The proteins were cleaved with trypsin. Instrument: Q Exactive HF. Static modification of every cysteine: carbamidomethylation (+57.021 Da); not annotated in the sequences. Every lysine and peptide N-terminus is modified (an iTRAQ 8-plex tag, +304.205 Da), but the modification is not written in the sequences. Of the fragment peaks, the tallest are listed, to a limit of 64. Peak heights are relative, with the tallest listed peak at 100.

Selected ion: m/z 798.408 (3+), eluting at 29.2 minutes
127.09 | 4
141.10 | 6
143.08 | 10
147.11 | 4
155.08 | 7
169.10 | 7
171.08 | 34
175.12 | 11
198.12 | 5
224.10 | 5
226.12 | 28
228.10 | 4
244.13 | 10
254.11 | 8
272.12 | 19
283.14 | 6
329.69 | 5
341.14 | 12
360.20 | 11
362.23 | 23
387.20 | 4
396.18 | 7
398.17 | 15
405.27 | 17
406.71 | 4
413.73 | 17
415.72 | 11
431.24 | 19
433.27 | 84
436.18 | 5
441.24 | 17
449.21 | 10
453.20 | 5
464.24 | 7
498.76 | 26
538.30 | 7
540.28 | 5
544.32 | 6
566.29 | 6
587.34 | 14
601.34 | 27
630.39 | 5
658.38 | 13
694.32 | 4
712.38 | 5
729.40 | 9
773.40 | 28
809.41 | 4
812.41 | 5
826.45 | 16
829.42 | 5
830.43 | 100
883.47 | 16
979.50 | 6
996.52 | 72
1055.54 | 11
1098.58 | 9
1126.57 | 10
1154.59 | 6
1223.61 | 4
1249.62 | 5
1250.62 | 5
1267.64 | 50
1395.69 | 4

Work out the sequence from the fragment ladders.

At charge 3+, a precursor m/z of 798.408 gives a neutral mass of 2392.202 Da.

The y series goes from the C-terminus, and its starting value is water plus a proton (19.018):
y1 175.12: +156.10 = R
y3 360.20: +185.08 = possibly A + N, or G + Q
y4 431.24: +71.04 = A
y5 544.32: +113.08 = L/I
y6 601.34: +57.02 = G
y7 729.40: +128.06 = Q
y8 826.45: +97.05 = P
y9 883.47: +57.02 = G
y10 996.52: +113.05 = P(+15.99)
y12 1154.59: +158.07 = possibly A + S, or G + T
y13 1267.64: +113.05 = P(+15.99)
y 1395.69: +128.05 = possibly Q, or A + G
From the end of the y ladder to the whole peptide (MH+): 997.52 = residues left unassigned

b series from the N-terminal end, starting value H+ (1.007):
b1 362.23: +361.22 = G with the terminal +304.21
b2 433.27: +71.04 = A
b4 587.34: +154.07 = possibly G + P
b5 658.38: +71.04 = A
b6 773.40: +115.02 = D
b7 830.43: +57.03 = G
b 1055.54: +225.11 = possibly P + Q
b 1126.57: +71.03 = A

Across the two ladders, b 830.43 to the complement of y 1395.69: 168.10 = possibly A + P
Across the two ladders, b 1055.54 to the complement of y 1395.69: 57.01 = G

Partial sequence: GA<154.07>ADG<168.10>GAP[+15.9949]<158.07>P[+15.9949]GPQGLA<185.08>R. L = Leu or Ile.

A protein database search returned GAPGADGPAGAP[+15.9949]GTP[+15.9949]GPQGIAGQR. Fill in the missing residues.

- PG: calculated 154.074, observed 154.07
- PA: calculated 168.090, observed 168.10
- GT: calculated 158.069, observed 158.07
- GQ: calculated 185.080, observed 185.08
Peptide mass: 2392.204 Da (calculated).

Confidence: fairly high
Matched peaks:
mz,ion
175.12,y1
360.20,y3
431.24,y4
544.32,y5
601.34,y6
729.40,y7
826.45,y8
413.73,y8^2+
883.47,y9
996.52,y10
498.76,y10^2+
1154.59,y12
1267.64,y13
1395.69,y15
362.23,b1
433.27,b2
587.34,b4
658.38,b5
773.40,b6
830.43,b7
1055.54,b10
1126.57,b11
712.38,y7-NH3
979.50,y10-NH3
540.28,y11-H2O^2+
1249.62,y13-H2O
1250.62,y13-NH3
812.41,b7-H2O
405.27,a2
630.39,a5
1098.58,a11
127.09,int(PG-CO)
141.10,int(AP-CO)
143.08,int(P[+15.9949]G-CO)
155.08,int(PG)
169.10,int(AP)
171.08,int(P[+15.9949]G)
198.12,int(PQ-CO)
226.12,int(PQ)
254.11,int(P[+15.9949]GT-H2O)
272.12,int(P[+15.9949]GT)
283.14,int(GPQ)
341.14,int(PGAD)
398.17,int(PGADG)
566.29,int(P[+15.9949]GPQGI)